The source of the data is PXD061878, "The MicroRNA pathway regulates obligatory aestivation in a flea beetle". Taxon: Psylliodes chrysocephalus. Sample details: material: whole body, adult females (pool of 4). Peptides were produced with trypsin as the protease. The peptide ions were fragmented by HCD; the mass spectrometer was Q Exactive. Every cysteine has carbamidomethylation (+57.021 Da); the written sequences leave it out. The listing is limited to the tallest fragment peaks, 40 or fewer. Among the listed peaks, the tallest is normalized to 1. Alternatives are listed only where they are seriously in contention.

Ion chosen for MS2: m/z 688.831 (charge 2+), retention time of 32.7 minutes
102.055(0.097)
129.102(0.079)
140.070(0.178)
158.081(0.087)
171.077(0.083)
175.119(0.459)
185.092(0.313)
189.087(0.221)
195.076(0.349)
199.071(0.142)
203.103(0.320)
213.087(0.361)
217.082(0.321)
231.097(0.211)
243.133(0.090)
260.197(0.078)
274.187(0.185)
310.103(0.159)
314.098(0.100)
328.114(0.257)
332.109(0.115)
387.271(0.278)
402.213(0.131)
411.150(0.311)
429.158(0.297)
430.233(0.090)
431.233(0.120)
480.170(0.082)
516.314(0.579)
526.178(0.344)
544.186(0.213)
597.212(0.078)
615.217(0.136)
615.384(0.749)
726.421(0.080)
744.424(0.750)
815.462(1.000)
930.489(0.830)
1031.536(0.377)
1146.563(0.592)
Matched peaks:
m/z 175.119: y1+
m/z 274.187: y2+
m/z 387.271: y3+
m/z 516.314: y4+
m/z 615.384: y5+
m/z 744.424: y6+
m/z 815.462: y7+
m/z 930.489: y8+
m/z 1031.536: y9+
m/z 1146.563: y10+
m/z 231.097: b2+
m/z 726.421: y6-H2O+
m/z 213.087: b2-H2O+
m/z 328.114: b3-H2O+
m/z 429.158: b4-H2O+
m/z 544.186: b5-H2O+
m/z 102.055: a1+
m/z 203.103: a2+
m/z 189.087: internal-TD-CO
m/z 199.071: internal-TD-H2O
m/z 217.082: internal-TD
m/z 243.133: internal-EL
m/z 314.098: internal-DTD-H2O
m/z 332.109: internal-DTD
Best hit: ETDTDAEVELVR
Estimated confidence: 0.99
Mods: none
Chemical formula: C56H93N15O25
Theoretical neutral mass: 1375.6467 Da
Share of listed intensity explained: 77%
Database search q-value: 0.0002
Protein: C-1-tetrahydrofolate synthase, cytoplasmic (PSYICH_LOCUS15104, A0A9P0GLG2)
Protein positions: 790-801
Measured neutral mass: 1375.647 Da